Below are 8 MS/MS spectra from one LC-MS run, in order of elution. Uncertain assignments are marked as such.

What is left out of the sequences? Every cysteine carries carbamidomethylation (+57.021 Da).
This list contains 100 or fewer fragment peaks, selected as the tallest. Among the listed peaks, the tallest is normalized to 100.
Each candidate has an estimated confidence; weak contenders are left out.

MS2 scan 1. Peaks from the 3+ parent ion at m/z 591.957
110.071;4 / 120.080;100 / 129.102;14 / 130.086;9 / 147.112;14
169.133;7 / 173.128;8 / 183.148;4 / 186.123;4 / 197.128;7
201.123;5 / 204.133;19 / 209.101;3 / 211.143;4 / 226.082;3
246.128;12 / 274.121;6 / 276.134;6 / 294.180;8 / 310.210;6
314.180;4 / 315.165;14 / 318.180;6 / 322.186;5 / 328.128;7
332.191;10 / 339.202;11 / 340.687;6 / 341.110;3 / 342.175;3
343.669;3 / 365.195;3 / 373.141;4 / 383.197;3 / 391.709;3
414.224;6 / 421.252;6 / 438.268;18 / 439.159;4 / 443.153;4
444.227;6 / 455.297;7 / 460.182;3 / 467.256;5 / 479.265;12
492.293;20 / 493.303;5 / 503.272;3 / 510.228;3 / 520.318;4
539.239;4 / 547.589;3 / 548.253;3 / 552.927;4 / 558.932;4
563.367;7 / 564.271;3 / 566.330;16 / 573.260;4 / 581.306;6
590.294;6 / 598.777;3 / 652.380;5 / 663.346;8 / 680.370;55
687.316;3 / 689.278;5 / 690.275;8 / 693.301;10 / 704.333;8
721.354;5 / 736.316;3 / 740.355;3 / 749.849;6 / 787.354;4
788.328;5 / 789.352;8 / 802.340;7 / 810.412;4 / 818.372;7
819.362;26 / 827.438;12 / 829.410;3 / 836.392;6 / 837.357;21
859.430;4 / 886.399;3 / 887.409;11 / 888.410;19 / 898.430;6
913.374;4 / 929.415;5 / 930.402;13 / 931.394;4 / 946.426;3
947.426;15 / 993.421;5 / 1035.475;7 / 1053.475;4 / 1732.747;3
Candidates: not identified

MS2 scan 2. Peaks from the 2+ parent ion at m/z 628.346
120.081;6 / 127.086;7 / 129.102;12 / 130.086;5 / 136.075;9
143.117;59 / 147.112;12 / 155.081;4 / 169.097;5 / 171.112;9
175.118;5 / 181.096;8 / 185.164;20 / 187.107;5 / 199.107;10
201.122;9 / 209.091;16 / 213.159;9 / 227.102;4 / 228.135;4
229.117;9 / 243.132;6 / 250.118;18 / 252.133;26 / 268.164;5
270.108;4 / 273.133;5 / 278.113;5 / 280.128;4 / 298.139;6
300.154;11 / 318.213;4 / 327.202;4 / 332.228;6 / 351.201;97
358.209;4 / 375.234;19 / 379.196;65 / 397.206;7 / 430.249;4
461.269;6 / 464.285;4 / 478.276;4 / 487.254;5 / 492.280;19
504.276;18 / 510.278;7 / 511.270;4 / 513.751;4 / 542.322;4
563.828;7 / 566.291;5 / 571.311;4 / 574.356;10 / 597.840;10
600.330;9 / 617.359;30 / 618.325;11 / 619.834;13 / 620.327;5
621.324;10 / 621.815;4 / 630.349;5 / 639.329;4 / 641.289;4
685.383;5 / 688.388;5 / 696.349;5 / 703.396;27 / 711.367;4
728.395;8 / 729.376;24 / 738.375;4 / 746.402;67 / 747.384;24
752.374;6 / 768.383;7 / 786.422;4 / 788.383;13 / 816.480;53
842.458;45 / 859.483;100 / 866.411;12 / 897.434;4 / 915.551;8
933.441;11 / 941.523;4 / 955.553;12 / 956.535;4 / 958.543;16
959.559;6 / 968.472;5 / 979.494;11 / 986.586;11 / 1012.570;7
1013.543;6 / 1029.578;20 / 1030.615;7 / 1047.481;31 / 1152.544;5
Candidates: {"EPAVLELEGK(carb)K": 0.90}
Share of listed intensity explained: 53%
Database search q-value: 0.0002
Protein: Adenylyl cyclase-associated protein 1 (CAP1, Q01518)
Species: Homo sapiens
Fragment annotation: [(859.483, "y7"), (746.402, "y6"), (379.196, "b4-H2O"), (143.117, "int. AV-CO"), (842.458, "y7-NH3"), (617.359, "y5"), (729.376, "y6-NH3"), (1029.578, "y9"), (185.164, "int. VL-CO"), (492.280, "b5-H2O"), (375.234, "y3"), (504.276, "y4"), (958.543, "y8"), (209.091, "b2-H2O"), (619.834, "precursor-NH3²⁺"), (147.112, "y1"), (129.102, "y1-H2O"), (300.154, "int. LEG"), (199.107, "a2"), (621.324, "b6-H2O"), (213.159, "int. VL"), (600.330, "y5-NH3"), (171.112, "int. AV"), (728.395, "y6-H2O"), (1012.570, "y9-NH3"), (563.828, "y10²⁺"), (397.206, "b4"), (243.132, "int. LE"), (298.139, "b3"), (268.164, "int. PAV"), (169.097, "int. PA"), (487.254, "y4-NH3"), (130.086, "y1-NH3"), (941.523, "y8-NH3"), (358.209, "y3-NH3"), (227.102, "b2"), (639.329, "b6"), (430.249, "y7²⁺"), (280.128, "b3-H2O"), (318.213, "y2")]

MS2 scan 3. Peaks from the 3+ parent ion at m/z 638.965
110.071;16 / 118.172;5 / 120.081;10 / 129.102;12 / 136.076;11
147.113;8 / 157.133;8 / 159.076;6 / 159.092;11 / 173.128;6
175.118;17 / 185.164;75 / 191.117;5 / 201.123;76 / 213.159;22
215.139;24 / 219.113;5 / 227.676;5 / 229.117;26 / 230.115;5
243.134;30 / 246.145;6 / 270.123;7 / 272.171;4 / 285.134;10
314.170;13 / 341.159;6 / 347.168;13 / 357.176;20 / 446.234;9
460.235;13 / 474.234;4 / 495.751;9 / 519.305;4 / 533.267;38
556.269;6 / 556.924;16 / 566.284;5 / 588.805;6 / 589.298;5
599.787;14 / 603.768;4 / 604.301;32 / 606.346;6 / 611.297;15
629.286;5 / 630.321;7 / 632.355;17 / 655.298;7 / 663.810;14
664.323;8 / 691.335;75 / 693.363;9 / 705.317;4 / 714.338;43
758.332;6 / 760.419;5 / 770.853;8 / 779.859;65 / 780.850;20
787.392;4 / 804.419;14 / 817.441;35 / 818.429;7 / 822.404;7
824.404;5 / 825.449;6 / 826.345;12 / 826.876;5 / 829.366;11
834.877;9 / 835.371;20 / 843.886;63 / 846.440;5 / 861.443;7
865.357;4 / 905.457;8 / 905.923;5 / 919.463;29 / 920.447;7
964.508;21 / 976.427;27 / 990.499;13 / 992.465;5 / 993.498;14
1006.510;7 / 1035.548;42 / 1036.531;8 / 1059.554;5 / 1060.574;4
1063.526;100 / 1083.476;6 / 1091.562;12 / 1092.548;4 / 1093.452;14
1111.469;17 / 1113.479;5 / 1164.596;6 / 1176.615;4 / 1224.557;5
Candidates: no peptide assigned

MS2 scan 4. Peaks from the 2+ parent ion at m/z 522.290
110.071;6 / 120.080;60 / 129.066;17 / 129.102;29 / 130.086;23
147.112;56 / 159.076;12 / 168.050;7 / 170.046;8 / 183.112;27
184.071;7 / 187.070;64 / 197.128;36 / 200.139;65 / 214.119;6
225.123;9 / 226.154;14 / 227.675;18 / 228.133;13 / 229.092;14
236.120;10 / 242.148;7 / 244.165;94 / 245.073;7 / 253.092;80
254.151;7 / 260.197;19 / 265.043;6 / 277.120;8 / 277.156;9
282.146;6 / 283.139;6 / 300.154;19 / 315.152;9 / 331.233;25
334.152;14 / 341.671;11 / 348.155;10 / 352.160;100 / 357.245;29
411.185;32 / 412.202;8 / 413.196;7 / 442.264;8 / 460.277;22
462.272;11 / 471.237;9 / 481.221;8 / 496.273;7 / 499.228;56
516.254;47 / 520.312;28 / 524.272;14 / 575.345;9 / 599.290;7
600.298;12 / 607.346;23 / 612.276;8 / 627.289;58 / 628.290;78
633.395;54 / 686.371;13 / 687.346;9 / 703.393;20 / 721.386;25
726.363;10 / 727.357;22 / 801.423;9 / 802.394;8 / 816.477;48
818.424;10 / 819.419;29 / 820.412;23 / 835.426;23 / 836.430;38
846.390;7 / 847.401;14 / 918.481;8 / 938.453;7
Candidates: {"(pyro)-EIGELYLPK": 0.70, "another sequence or form": 0.30}
Fragment annotation: [(244.165, "y2"), (147.112, "y1"), (633.395, "y5"), (197.128, "a2"), (411.185, "b4"), (129.102, "y1-H2O"), (357.245, "y3"), (520.312, "y4"), (130.086, "y1-NH3"), (300.154, "int. IGE"), (226.154, "y2-H2O"), (524.272, "b5"), (225.123, "b2"), (254.151, "a3"), (496.273, "a5"), (282.146, "b3")]

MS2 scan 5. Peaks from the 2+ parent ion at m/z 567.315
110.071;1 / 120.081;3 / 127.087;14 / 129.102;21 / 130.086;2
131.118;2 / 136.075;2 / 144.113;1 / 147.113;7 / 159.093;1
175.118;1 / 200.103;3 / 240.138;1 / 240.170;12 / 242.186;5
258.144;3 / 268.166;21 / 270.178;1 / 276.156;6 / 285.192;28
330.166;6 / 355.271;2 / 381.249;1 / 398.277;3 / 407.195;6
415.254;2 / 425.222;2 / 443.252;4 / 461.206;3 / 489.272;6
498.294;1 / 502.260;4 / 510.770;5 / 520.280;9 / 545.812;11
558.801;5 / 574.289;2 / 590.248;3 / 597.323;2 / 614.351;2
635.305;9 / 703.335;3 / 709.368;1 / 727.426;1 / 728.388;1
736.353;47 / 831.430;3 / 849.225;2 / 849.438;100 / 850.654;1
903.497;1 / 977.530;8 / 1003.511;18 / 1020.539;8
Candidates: {"IK(carb)ITDLMEK": 0.90}
Share of listed intensity explained: 77%
Protein: Myeloid cell nuclear differentiation antigen (MNDA, P41218)
Species: Homo sapiens
Fragment annotation: [(849.438, "y7"), (736.353, "y6"), (285.192, "b2"), (129.102, "y1-H2O"), (268.166, "b2-NH3"), (1003.511, "y8-NH3"), (520.280, "y4"), (635.305, "y5"), (1020.539, "y8"), (147.113, "y1"), (407.195, "y3"), (330.166, "int. ITD"), (276.156, "y2"), (510.770, "y8²⁺"), (558.801, "precursor-NH3²⁺"), (443.252, "int. ITDL"), (398.277, "b3"), (258.144, "y2-H2O"), (831.430, "y7-H2O"), (461.206, "int. TDLM"), (130.086, "y1-NH3"), (614.351, "b5"), (597.323, "b5-NH3"), (425.222, "y7²⁺"), (381.249, "b3-NH3")]

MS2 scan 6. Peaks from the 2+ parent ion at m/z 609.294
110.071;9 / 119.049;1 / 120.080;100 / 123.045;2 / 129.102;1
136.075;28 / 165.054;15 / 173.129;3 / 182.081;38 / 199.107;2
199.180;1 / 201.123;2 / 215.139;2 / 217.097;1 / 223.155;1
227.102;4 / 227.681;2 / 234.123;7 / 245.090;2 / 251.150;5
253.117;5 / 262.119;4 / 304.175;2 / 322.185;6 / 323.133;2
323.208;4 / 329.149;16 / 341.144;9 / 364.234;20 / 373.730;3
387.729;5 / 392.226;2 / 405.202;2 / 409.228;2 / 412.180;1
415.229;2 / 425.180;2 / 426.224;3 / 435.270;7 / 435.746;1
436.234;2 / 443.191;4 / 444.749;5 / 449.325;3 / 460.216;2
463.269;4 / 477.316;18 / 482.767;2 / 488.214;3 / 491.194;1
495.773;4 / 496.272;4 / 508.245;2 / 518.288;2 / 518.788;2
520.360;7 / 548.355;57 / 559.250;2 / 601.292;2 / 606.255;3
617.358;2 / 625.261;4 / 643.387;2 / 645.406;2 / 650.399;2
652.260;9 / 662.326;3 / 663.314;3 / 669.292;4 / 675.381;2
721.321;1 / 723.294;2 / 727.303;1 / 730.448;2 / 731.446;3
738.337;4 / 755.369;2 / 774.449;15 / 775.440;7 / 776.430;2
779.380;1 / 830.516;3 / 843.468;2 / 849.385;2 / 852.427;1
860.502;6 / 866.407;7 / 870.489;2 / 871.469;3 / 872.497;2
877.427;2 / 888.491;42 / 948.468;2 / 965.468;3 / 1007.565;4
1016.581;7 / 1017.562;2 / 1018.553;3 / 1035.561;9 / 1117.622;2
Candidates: {"SPYNYLQVAY": 0.65, "another sequence or form": 0.35}
Fragment annotation: [(182.081, "y1"), (136.075, "imm Y"), (866.407, "b7"), (253.117, "y2"), (625.261, "b5"), (738.337, "b6"), (965.468, "b8"), (849.385, "b7-NH3"), (721.321, "b6-NH3")]

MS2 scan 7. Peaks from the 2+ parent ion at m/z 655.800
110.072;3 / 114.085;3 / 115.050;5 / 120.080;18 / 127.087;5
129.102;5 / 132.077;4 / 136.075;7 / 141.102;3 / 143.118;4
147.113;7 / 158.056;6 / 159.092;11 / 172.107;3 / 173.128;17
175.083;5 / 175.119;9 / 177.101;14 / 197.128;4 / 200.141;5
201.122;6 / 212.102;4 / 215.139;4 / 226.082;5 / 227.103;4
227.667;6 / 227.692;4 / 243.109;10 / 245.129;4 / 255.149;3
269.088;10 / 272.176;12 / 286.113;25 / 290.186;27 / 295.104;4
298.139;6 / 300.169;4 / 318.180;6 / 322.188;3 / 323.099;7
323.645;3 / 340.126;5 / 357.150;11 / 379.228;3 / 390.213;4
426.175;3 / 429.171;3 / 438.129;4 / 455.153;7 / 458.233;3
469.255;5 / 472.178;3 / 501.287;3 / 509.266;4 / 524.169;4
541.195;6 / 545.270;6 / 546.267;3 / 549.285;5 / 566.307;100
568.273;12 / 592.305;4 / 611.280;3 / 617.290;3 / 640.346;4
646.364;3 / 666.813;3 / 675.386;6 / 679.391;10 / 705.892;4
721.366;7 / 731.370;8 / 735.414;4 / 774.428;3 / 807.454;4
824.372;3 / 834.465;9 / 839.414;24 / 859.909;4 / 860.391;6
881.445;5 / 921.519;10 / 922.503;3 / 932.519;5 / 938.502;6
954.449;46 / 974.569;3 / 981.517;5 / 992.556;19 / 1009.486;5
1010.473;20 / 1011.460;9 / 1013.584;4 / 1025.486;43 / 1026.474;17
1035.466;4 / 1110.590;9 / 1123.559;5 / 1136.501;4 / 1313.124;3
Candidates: {"(carb)-NQADCIPFFR": 0.85, "another sequence or form": 0.15}
Share of listed intensity explained: 42%
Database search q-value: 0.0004
Protein: Myeloperoxidase (MPO, P05164)
Species: Homo sapiens
Fragment annotation: [(566.307, "y4"), (954.449, "y7"), (1025.486, "y8"), (286.113, "b2"), (839.414, "y6"), (120.080, "imm F"), (568.273, "y9-H2O²⁺"), (357.150, "b3"), (679.391, "y5"), (269.088, "b2-NH3"), (175.119, "y1"), (455.153, "b4-NH3"), (158.056, "b1"), (340.126, "b3-NH3"), (469.255, "y3"), (549.285, "y4-NH3"), (245.129, "int. PF"), (322.188, "y2"), (472.178, "b4")]

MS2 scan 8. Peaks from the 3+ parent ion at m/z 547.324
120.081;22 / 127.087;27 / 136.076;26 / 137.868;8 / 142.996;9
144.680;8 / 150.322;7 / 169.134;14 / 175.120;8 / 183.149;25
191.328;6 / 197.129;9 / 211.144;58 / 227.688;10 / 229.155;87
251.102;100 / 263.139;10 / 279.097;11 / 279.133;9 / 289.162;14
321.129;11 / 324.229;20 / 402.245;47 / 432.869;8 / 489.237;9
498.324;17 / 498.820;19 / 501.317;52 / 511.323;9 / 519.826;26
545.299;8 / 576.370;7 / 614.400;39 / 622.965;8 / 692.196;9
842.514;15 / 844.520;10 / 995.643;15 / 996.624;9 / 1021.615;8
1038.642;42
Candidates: {"DYPLIPVGK(carb)LVLNR": 0.90}
Share of listed intensity explained: 62%
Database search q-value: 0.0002
Fragment annotation: [(251.102, "a2"), (211.144, "int. PL"), (501.317, "y4"), (402.245, "y3"), (1038.642, "y9"), (614.400, "y5"), (136.076, "imm Y"), (519.826, "y9²⁺"), (183.149, "int. PL-CO"), (324.229, "int. PLI"), (842.514, "y7"), (289.162, "y2"), (169.134, "int. PV-CO"), (279.097, "b2"), (197.129, "int. PV"), (489.237, "b4"), (175.120, "y1"), (1021.615, "y9-NH3"), (576.370, "y10²⁺")]

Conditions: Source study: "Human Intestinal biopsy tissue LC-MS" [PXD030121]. Sample origin: Homo sapiens. The sample: material: colon biopsy tissue; clinical group: severe ulcerative colitis; treatment: none (no infliximab history). Protease: trypsin. The mass spectrometer used was Orbitrap Exploris 480, with HCD as the fragmentation method.